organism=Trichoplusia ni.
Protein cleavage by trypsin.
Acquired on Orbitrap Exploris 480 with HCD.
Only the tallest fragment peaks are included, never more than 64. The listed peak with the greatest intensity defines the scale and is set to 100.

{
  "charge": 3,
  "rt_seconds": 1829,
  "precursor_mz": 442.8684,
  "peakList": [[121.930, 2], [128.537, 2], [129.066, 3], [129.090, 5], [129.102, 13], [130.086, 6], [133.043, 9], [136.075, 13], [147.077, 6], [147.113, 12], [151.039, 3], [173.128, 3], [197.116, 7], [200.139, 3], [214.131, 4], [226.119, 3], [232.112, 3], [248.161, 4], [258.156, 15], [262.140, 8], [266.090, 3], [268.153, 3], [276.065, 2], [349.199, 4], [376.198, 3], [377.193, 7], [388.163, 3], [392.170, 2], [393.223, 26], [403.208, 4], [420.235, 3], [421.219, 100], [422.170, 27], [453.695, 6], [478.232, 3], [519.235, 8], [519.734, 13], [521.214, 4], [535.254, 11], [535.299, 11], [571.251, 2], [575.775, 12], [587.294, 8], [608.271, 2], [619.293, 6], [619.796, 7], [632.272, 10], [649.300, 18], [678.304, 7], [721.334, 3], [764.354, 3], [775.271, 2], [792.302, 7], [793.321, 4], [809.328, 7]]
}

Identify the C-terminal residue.
K (lysine).

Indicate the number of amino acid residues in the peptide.
Number of residues: 10.

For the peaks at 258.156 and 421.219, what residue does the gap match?
The two peaks differ by 163.063; this matches tyrosine (Y), residue mass 163.063.

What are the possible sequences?
RTYPC[Carbamidomethyl]NLC[Carbamidomethyl]DK (0.99)

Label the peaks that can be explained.
129.102  y1-18
130.086  y1-17
133.043  imm C(cam)
136.075  imm Y
147.113  y1
258.156  b2
262.140  y2
276.065  internal-C[Carbamidomethyl]D
388.163  b6-17(2+)
393.223  a3
403.208  b3-18
421.219  b3
422.170  y3
453.695  y7(2+)
535.254  y4
632.272  y5-17
649.300  y5
678.304  b5
792.302  y6-17
809.328  y6

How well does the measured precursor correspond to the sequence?
The expected m/z is 442.8692, making the error -1.7 ppm.

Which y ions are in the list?
y1, y2, y3, y4, y5, y6 and y7.

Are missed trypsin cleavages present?
1 skipped, after R1.